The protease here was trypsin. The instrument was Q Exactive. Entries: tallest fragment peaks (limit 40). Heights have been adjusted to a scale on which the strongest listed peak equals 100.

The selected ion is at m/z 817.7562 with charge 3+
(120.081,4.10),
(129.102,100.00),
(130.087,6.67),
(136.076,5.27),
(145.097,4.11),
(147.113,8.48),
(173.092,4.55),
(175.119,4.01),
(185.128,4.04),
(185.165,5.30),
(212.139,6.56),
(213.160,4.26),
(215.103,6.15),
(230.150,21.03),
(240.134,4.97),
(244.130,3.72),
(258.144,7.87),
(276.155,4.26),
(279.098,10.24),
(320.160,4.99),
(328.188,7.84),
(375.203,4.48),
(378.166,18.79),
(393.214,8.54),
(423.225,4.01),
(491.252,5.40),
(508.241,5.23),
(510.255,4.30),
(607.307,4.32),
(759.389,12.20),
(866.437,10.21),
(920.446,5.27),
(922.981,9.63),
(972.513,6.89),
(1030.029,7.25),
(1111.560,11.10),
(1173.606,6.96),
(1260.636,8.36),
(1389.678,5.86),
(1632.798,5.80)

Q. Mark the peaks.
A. 147.11 y1 +K; 276.16 y2 +E; 423.23 y3 +F; 510.26 y4 +S; 920.45 y8; 1173.61 y10 +PR; 1260.64 y11 +S; 1389.68 y12 +E; 759.39 y13 2+ +K; 1632.80 y14 +D; 866.44 y15 2+ +V; 922.98 y16 2+ +I; 972.51 y17 2+ +V; 1030.03 y18 2+ +D; 1111.56 y19 2+ +Y; 230.15 b2 +TK; 393.21 b3 +Y; 508.24 b4 +D; 607.31 b5 +V; 129.10 y1-H2O; 130.09 y1-NH3; 258.14 y2-H2O; 212.14 b2-H2O; 375.20 b3-H2O; 185.17 internal VI-CO; 213.16 internal VI; 215.10 internal DV; 244.13 internal DK; 279.10 internal YD; 328.19 internal DVI; 378.17 internal YDV; 491.25 internal YDVI; 120.08 imm(F); 136.08 imm(Y)

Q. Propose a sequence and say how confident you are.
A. TKYDVIVDKESPRPGQQSFEK - 99%

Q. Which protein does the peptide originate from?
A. Phosphotransferase (AA0117_g2589, A0A4Q4NPQ0, Alternaria alternata), residues 280 to 300 (not unique: other genes encoding it, 1).

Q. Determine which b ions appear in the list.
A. b2, b3, b4 and b5.

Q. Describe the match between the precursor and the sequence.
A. The deviation from the calculated m/z of 817.7553 is +1.1 ppm.